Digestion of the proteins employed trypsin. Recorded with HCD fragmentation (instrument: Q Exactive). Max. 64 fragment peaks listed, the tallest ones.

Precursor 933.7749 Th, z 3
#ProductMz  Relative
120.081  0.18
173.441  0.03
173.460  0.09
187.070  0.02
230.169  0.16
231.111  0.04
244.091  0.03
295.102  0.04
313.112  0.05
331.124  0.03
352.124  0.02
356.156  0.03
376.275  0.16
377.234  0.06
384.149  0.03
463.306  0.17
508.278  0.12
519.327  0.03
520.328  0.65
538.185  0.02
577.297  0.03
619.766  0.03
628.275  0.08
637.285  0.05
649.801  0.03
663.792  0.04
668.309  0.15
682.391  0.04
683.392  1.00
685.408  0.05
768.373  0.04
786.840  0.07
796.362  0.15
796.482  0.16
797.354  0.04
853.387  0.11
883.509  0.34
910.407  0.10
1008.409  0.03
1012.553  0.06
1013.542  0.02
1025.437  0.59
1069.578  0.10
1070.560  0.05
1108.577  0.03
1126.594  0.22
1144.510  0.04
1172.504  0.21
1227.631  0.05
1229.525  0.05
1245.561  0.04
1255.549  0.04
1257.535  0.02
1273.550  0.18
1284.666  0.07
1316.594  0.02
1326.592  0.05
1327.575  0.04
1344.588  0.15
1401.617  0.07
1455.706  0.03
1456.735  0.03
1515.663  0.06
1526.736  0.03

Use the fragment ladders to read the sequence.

The neutral mass calculated from the precursor m/z 933.7749 and charge 3+ is 2798.303 Da.

y series, read from the C-terminus, beginning at water plus a proton (19.018):
y1 376.275: +357.257 = K(+229.16)
y2 463.306: +87.031 = S
y3 520.328: +57.022 = G
y4 683.392: +163.064 = Y
y5 796.482: +113.090 = L/I
y6 883.509: +87.027 = S
y7 1012.553: +129.044 = E
y8 1069.578: +57.025 = G
y9 1126.594: +57.016 = G
y10 1227.631: +101.037 = T
y11 1284.666: +57.035 = G
Step from the final y ion to the whole peptide (MH+): 1514.64 = residues not identified by this step

b ladder as read from the N-terminus, with a proton (1.007) as the base:
b1 377.234: +376.227 = F with the terminal +229.16
b2 508.278: +131.044 = M
b3 668.309: +160.031 = C(+57.02)
b4 796.362: +128.053 = Q
b5 853.387: +57.025 = G
b6 910.407: +57.020 = G
b7 1025.437: +115.030 = D
b8 1172.504: +147.067 = F
b9 1273.550: +101.046 = T
b10 1344.588: +71.038 = A
b11 1401.617: +57.029 = G
b12 1515.663: +114.046 = N

Match = [TMT6plex]-FMC[Carbamidomethyl]QGGDFTAGNGTGGESIYGSK[TMT6plex], mass (calc.) = 2798.305 Da. The mass differences alone cannot distinguish L from I.

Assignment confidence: almost certain, 99%
Labelled peaks: F immonium (120.081); internal GE (187.070); whole tag (230.169); internal GGE (244.091); internal GGES (331.124); y1 (376.275); b1 (377.234); y2 (463.306); b2 (508.278); y3 (520.328); b3 (668.309); y4 (683.392); a4 (768.373); b4 (796.362); y5 (796.482); b5 (853.387); y6 (883.509); b6 (910.407); b7-NH3 (1008.409); y7 (1012.553); b7 (1025.437); y8 (1069.578); y9-H2O (1108.577); y9 (1126.594); a8 (1144.510); b8 (1172.504); y10 (1227.631); a9 (1245.561); b9-H2O (1255.549); b9 (1273.550); y11 (1284.666); a10 (1316.594); b10-H2O (1326.592); b10-NH3 (1327.575); b10 (1344.588); b11 (1401.617); y13 (1455.706); b12 (1515.663)